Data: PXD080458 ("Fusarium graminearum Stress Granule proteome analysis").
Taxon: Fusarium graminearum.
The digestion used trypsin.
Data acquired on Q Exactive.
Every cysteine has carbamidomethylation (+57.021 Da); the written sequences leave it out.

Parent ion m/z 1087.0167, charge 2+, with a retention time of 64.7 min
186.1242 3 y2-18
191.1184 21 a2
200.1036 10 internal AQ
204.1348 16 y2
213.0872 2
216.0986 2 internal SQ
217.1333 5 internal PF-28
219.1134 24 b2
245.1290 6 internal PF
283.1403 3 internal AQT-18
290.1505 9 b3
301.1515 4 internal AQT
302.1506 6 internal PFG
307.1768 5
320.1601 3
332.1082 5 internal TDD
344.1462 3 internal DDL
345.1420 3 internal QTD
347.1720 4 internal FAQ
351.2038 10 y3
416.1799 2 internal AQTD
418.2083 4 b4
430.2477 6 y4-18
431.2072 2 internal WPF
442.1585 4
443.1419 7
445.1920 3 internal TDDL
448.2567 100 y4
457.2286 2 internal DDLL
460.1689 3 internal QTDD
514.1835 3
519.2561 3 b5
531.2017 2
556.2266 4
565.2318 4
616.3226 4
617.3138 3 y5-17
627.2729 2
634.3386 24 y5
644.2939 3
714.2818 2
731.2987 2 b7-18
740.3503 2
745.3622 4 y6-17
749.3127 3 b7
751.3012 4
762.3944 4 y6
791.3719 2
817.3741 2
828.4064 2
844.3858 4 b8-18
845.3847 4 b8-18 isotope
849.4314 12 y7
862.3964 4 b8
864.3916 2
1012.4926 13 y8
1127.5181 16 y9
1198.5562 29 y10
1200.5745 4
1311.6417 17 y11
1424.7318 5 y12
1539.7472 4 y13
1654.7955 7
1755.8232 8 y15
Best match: AFAQTDDLLADYSQWPFGK
Confidence: confident, 99%
Also possible: nothing close
Mods: none; Molecular formula: C101H141N23O31; Share of listed intensity explained: 85%; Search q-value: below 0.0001; Source protein: Vacuolar protein sorting-associated protein 74 (FUG_LOCUS356339, A0A4U9FDY5); Protein's organism: Gibberella zeae; Measured neutral mass: 2172.019 Da; Residues the ladder does not order: A1-F2, G18-K19